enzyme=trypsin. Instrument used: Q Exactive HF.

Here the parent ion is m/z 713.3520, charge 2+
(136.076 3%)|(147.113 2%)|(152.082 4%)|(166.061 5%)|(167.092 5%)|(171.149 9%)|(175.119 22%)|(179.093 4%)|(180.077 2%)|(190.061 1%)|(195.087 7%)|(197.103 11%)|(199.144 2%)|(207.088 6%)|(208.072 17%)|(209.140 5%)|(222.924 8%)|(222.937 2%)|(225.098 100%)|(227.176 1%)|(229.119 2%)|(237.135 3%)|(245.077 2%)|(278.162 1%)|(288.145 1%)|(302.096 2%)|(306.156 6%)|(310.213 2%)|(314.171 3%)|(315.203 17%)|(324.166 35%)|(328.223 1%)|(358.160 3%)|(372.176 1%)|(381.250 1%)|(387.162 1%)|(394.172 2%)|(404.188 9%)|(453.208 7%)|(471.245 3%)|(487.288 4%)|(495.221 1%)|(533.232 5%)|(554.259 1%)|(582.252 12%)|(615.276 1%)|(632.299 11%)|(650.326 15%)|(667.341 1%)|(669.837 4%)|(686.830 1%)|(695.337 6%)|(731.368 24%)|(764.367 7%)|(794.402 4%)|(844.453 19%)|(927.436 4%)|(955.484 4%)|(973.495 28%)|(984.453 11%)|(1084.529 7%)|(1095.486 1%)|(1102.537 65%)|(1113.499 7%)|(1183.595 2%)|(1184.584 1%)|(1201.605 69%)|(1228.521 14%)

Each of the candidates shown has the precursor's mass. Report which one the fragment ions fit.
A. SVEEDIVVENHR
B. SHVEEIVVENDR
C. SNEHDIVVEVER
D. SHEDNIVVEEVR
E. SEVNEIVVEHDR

SHVEEIVVENDR, listed as B. Matched ions (b and y): 2 for A, 16 for B, 2 for C, 4 for D and 2 for E.

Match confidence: 0.99
Annotated peaks: 171.15 (VV-CO internal), 175.12 (y1), 197.10 (a2), 199.14 (VV internal), 207.09 (b2-H2O), 209.14 (HV-CO internal), 225.10 (b2), 229.12 (VE internal), 237.14 (HV internal), 306.16 (b3-H2O), 324.17 (b3), 358.16 (VEE internal), 372.18 (EEI internal), 387.16 (y3-NH3), 404.19 (y3), 453.21 (b4), 471.25 (VEEI internal), 495.22 (HVEE internal), 533.23 (y4), 554.26 (a5), 582.25 (b5), 615.28 (y5-NH3), 632.30 (y5), 667.34 (a6), 669.84 (y11++), 695.34 (b6), 731.37 (y6), 794.40 (b7), 844.45 (y7), 955.48 (y8-H2O), 973.50 (y8), 1084.53 (y9-H2O), 1102.54 (y9), 1183.60 (y10-H2O), 1184.58 (y10-NH3), 1201.61 (y10)